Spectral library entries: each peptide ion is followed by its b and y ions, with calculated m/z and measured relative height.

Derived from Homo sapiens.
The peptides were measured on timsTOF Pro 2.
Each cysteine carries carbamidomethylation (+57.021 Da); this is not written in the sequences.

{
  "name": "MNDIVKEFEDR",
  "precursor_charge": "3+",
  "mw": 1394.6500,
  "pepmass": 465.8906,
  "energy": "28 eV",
  "moz": [290.146, 361.118, 412.201, 419.188, 461.735, 474.202, 518.277, 566.257, 573.270, 575.791, 632.812, 695.299, 823.394, 922.463, 1035.547],
  "I": [75, 65, 69, 57, 76, 60, 100, 54, 22, 75, 43, 95, 58, 63, 22],
  "ion": ["y2", "b3", "y6(2+)", "y3", "y7(2+)", "b4", "y8(2+)", "y4", "b5", "y9(2+)", "y10(2+)", "y5", "y6", "y7", "y8"]
}

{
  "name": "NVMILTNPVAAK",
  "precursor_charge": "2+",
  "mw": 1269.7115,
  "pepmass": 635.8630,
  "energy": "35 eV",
  "moz": [289.187, 345.159, 458.243, 485.308, 571.327, 599.351, 700.399, 813.483, 926.567, 1057.607, 1156.676],
  "I": [20, 41, 35, 32, 21, 20, 48, 100, 37, 22, 14],
  "ion": ["y3", "b3", "b4", "y5", "b5", "y6", "y7", "y8", "y9", "y10", "y11"]
}

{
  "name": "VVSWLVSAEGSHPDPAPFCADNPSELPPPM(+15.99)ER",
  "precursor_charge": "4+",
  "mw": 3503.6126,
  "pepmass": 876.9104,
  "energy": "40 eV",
  "moz": [304.162, 371.681, 548.250, 585.340, 645.302, 742.355, 855.439, 938.965, 971.520, 984.482, 1054.499],
  "I": [91, 100, 31, 71, 82, 57, 70, 91, 74, 99, 59],
  "ion": ["y2", "y6(2+)", "y4", "b5", "y5", "y6", "y7", "b18(2+)", "b9", "y8", "b20(2+)"]
}

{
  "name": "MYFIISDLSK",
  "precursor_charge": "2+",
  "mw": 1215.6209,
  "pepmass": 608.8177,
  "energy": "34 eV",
  "moz": [234.145, 295.111, 347.229, 442.180, 462.256, 549.288, 555.264, 662.372, 775.456, 922.524],
  "I": [9, 29, 24, 26, 21, 23, 24, 65, 44, 100],
  "ion": ["y2", "b2", "y3", "b3", "y4", "y5", "b4", "y6", "y7", "y8"]
}

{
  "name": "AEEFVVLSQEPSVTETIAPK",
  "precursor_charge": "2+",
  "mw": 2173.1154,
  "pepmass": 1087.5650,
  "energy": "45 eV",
  "moz": [315.203, 428.287, 477.198, 529.334, 576.266, 658.377, 675.335, 788.419, 875.451, 945.525, 1042.578, 1132.552, 1171.620, 1499.795],
  "I": [81, 67, 54, 72, 100, 47, 97, 79, 62, 63, 64, 88, 72, 58],
  "ion": ["y3", "y4", "b4", "y5", "b5", "y6", "b6", "b7", "b8", "y9", "y10", "b10", "y11", "y14"]
}

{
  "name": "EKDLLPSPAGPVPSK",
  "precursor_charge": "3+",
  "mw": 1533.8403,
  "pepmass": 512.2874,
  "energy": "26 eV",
  "moz": [234.145, 292.674, 331.198, 373.172, 376.719, 468.761, 527.319, 584.340, 599.340, 655.377, 752.430, 783.425, 839.462, 951.515, 1008.536],
  "I": [61, 100, 65, 23, 48, 60, 35, 99, 59, 58, 56, 51, 47, 6, 44],
  "ion": ["y2", "y6(2+)", "y3", "b3", "y8(2+)", "y10(2+)", "y5", "y6", "b5", "y7", "y8", "b7", "y9", "b9", "b10"]
}

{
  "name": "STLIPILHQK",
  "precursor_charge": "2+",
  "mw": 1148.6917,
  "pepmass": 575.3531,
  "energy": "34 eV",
  "moz": [302.171, 412.230, 415.255, 525.314, 625.392, 638.398, 735.451, 738.476, 848.535, 875.535, 961.619, 1062.667],
  "I": [23, 15, 11, 17, 7, 16, 100, 9, 14, 12, 9, 27],
  "ion": ["b3", "y3", "b4", "y4", "b6", "y5", "y6", "b7", "y7", "b8", "y8", "y9"]
}

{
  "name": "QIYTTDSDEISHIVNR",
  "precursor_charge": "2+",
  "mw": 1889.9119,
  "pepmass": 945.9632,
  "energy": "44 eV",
  "moz": [501.314, 506.261, 638.373, 725.405, 1169.591],
  "I": [84, 82, 94, 100, 62],
  "ion": ["y4", "b4", "y5", "y6", "y10"]
}